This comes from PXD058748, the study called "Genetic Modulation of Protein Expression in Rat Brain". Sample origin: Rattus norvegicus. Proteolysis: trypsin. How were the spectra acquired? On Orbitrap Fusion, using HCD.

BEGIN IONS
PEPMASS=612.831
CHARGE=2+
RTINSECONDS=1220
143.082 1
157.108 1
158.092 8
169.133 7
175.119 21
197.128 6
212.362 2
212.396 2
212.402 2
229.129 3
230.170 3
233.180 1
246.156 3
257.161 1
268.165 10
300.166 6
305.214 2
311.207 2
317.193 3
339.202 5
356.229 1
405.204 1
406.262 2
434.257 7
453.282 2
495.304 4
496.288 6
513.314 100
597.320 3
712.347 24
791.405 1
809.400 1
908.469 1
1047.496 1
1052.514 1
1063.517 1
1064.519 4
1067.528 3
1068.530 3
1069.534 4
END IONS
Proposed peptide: (tmtpro)-EYDPVAAR
Match confidence: 0.99
PTMs: a TMTpro tag on the N-terminus
Formula: C48[13C]7H86N12[15N]2O17
Bonds covered: 7 of 7
Protein's organism: Rattus norvegicus
Precursor neutral mass: 1223.647 Da
Stretches of unproven order: none
Annotated peaks: 143.082 -> internal-AA | 157.108 -> y1-H2O | 158.092 -> y1-NH3 | 169.133 -> internal-PV-CO | 175.119 -> y1 | 197.128 -> internal-PV | 229.129 -> y2-NH3 | 246.156 -> y2 | 257.161 -> y5++ | 268.165 -> internal-PVA | 300.166 -> y3-NH3 | 305.214 -> cleaved tag | 317.193 -> y3 | 339.202 -> internal-PVAA | 406.262 -> a1 | 434.257 -> b1 | 496.288 -> y5-NH3 | 513.314 -> y5 | 597.320 -> b2 | 712.347 -> b3 | 791.405 -> y7 | 809.400 -> b4 | 908.469 -> b5